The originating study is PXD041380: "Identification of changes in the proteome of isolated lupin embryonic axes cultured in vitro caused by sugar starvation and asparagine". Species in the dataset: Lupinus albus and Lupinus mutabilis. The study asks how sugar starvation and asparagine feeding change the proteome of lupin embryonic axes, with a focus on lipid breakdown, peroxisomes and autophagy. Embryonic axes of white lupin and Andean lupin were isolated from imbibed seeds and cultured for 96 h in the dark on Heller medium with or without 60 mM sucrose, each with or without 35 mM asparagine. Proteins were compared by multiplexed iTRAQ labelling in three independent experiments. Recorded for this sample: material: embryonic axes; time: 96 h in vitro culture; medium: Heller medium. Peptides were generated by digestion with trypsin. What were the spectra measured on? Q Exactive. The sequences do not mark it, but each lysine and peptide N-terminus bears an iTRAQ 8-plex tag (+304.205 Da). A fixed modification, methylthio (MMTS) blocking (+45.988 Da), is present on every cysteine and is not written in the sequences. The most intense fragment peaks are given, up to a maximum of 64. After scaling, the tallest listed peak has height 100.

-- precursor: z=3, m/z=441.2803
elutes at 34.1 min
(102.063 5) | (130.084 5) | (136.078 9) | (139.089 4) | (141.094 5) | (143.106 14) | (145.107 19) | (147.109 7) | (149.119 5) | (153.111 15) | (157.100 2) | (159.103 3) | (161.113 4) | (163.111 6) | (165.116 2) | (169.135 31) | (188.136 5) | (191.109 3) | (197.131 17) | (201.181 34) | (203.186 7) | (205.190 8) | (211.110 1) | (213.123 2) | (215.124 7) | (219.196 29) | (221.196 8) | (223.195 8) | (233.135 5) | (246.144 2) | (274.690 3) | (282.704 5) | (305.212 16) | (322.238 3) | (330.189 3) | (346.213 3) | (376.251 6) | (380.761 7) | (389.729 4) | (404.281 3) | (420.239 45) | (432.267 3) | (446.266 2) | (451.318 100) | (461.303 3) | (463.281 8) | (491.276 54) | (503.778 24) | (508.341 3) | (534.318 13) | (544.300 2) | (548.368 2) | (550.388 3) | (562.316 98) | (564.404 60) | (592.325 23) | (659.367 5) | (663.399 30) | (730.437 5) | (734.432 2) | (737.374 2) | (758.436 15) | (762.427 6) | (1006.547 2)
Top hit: DAAPVIK, 99%
Calculated mass: 1320.8227 Da | Precursor mass error: -2.7 ppm | Share of listed intensity explained: 52% | Backbone bonds with an ion: 6 of 6 | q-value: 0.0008 | Measured neutral mass: 1320.819 Da | Stretches of unproven order: none
Annotated peaks: 282.704 is y2²⁺, 305.212 is tag ion, 380.761 is y4²⁺, 420.239 is b1, 451.318 is y1, 463.281 is a2, 491.276 is b2, 534.318 is a3, 544.300 is b3-H2O, 562.316 is b3, 564.404 is y2, 659.367 is b4, 730.437 is a5, 758.436 is b5